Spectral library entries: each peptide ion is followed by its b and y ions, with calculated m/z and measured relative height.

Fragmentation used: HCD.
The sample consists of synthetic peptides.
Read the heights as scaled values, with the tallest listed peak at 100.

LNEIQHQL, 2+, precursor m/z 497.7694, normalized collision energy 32
132.10 8 y1
228.13 85 b2
260.16 15 y2
319.68 2 y5++
357.18 54 b3
368.19 3 b6++
397.22 100 y3
432.22 2 b7++
441.23 2 y7++
470.26 2 b4
525.28 50 y4
598.32 2 b5
638.36 42 y5
735.38 5 b6
767.40 58 y6
863.44 5 b7
881.45 64 y7

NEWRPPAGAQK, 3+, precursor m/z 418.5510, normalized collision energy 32
147.11 73 y1
244.09 13 b2
275.17 14 y2
286.16 9 y6++
334.69 17 y7++
346.21 9 y3
403.23 66 y4
412.74 79 y8++
474.27 30 y5
505.78 100 y9++
570.30 21 y10++
571.32 31 y6
668.37 41 y7

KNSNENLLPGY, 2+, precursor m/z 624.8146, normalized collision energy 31
182.08 3 y1
239.10 6 y2
336.16 100 y3
344.16 2 b6++
449.24 4 y4
573.26 3 b5
687.31 6 b6
800.39 13 b7
913.47 36 b8

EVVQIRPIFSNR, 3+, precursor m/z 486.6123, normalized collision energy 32
175.12 5 y1
229.12 7 b2
367.20 2 y6++
376.19 6 y3
445.25 22 y7++
501.80 52 y8++
523.26 10 y4
565.83 100 y9++
615.36 99 y10++
636.35 2 y5
664.89 6 y11++
733.40 21 y6

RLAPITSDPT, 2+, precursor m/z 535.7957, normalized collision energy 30
120.07 12 y1
217.12 95 y2
270.19 1 b2
326.71 3 b6++
332.15 5 y3
341.23 8 b3
551.37 18 b5
652.41 8 b6
739.45 9 b7
854.47 100 b8